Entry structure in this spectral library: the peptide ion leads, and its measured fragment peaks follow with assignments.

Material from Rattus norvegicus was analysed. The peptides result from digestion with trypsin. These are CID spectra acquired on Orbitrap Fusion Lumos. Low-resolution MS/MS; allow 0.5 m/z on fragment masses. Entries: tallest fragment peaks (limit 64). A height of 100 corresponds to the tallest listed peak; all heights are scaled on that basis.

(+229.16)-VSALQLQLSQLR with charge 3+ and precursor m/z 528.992
230.1 12
242.1 10
288.2 17 y2
341.0 7
342.2 8
343.1 9
364.5 12
370.9 55
376.3 12
402.4 13
412.4 7 b6-H2O++
416.2 26 y3 or b2
421.3 47 b6++
423.4 8
429.3 22 y7++
430.2 91
431.1 13
437.0 11
449.2 10
457.3 7
458.3 14
463.8 7
471.9 11
472.9 14
479.6 25
483.2 16
484.3 9
485.3 36 b7++
486.3 9
491.6 40
492.6 24
493.4 31 y8++
497.0 9
500.3 9
501.3 78
503.3 37 y4
504.3 9 y4 iso1
507.3 19
511.2 100
512.3 19
513.2 40
514.0 8
514.9 42
516.8 18
517.8 8
519.7 53
520.4 38
522.9 14
542.0 58 b8++
576.3 9 b9-H2O++ or y10-H2O++
585.5 30 y10++ or b9++
589.6 8
600.4 13 b4
613.6 8
616.4 23 y5
619.4 9
621.7 28
649.4 13 b10++
688.4 17
705.9 32 b11++
728.4 28 b5
740.5 12
744.5 18 y6
845.5 23
ID confidence: almost certain, 99%

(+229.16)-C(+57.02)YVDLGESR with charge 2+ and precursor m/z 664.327
230.2 3
245.1 2
262.1 17 y2
362.1 2 a1
372.1 3
376.2 3
390.2 5 b1
436.9 2
448.4 2
525.2 3 a2
534.6 2
543.5 2
544.4 2
549.7 53
550.4 9
553.3 5 b2
559.3 3
561.3 80 y5
562.2 4 y5 iso1
574.8 2
594.3 2
600.3 2
615.2 3
618.9 6
628.3 3
629.2 3
632.8 25
637.6 3
643.1 7
643.9 2
646.3 5
647.6 3
652.2 10 b3
653.1 2 b3 iso1
655.4 14 prec-H2O++
658.2 5
676.3 4 y6
767.3 100 b4
768.2 5 b4 iso1
775.3 2 y7
784.6 2
808.5 3
816.5 3
880.4 8 b5
881.5 2 b5 iso1
892.4 15
893.4 15
894.3 3
908.9 2
916.8 3
917.8 9
931.3 4
937.5 6 b6
938.4 6
1038.5 2 a7
1049.5 3
1066.5 36 b7
1098.5 4
1153.4 4
1169.6 5
1170.6 6
1171.5 5
1172.6 4
1173.5 2
ID confidence: almost certain, 99%

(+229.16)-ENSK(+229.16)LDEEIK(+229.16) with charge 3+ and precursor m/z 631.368
230.2 9
359.2 4
376.3 13 y1
459.2 7
460.0 3
489.4 13 y2
490.4 3 y2 iso1
501.9 5
516.0 7 b5++
524.5 7
537.5 3
549.9 6
564.8 5
565.9 4
573.4 100 b6++
574.0 53
578.4 4
579.3 3
585.8 3
588.4 3
589.3 3
590.5 3
591.4 3
594.5 4
595.3 8
596.1 13
600.0 25
602.1 4
609.3 3
610.2 8
611.0 7
613.4 11
614.0 8
615.5 4
616.4 3
617.3 4
618.5 10 y3
619.7 6
620.7 3
622.7 14
625.7 28 prec-H2O+++
650.1 3
686.1 3
688.3 3
702.5 28 b8++
703.4 5
710.4 4 y8++
729.4 5 y4-H2O
747.5 48 y4
748.4 17 y4 iso1
759.1 13 b9++
759.9 4
767.3 8
768.1 13
832.2 17
859.2 14
860.1 16
862.5 4 y5
863.6 3
867.8 67
868.6 77
869.6 29
988.6 4
989.4 3
ID confidence: almost certain, 99%

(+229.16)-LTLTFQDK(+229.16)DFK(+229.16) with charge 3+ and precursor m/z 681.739
230.1 12
343.2 7 b1
376.3 8 y1
417.0 8
444.3 5 b2
473.4 7
498.4 100 y4++
523.3 45 y2
524.3 10 y2 iso1
556.0 7 y5++
557.4 9 b3
576.1 5
576.8 6
586.4 6
593.2 7
611.4 6
620.0 7 y6++
621.1 8
626.1 5
627.1 9
630.2 5
632.8 5
638.4 7 y3
651.5 5
656.1 17
658.4 8 b4
665.9 18
667.1 21
669.6 9
673.1 8
675.7 22 prec-H2O+++
676.5 6
693.6 5 y7++
701.1 9
703.5 6 b8++
705.6 8
712.2 5
744.0 17 y8++
761.2 82 b9++
766.2 11
784.5 5
800.6 9 y9++
803.7 5
834.7 7 b10++
839.6 6
841.8 5
842.7 5
851.2 50 y10++
858.0 7
873.8 7
874.5 17
892.5 7
898.6 5
907.6 15
908.2 9
911.3 6
933.9 5
934.9 17
935.6 17
943.3 47
944.1 87
944.7 78
1048.6 37 b7
1049.6 16 b7 iso1
ID confidence: almost certain, 99%

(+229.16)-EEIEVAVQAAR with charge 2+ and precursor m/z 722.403
230.3 19
331.2 24 a1
359.2 30 b1
376.3 13
415.2 15
445.3 11 y4
450.8 18
460.2 19 a2
488.3 68 b2
536.4 13
544.4 14 y5
548.3 11
573.3 31 a3
574.2 16
575.3 14
599.7 18
601.4 39 b3
615.3 35 y6
656.9 19
658.3 21
665.7 12
669.3 26
678.5 17
686.5 18
687.4 13
689.0 19
689.7 16
690.6 24
694.4 26
695.6 17
697.5 12
699.6 14
700.8 32
701.6 22
702.4 16 a4
704.3 46
705.3 23
706.2 14
708.0 19
709.3 15
710.4 22
713.5 100 prec-H2O++
714.4 44 y7
730.4 56 b4
787.3 11
796.4 33
822.9 12
829.4 49 b5
843.4 48 y8
900.5 84 b6
956.5 70 y9
999.6 50 b7
1063.7 11
1085.6 60 y10
1127.6 25 b8
1175.6 13
1198.7 21 b9
1214.7 28
1269.7 22 b10
1285.7 24
1286.7 53
1287.7 48
1288.7 32
1289.7 31
ID confidence: almost certain, 99%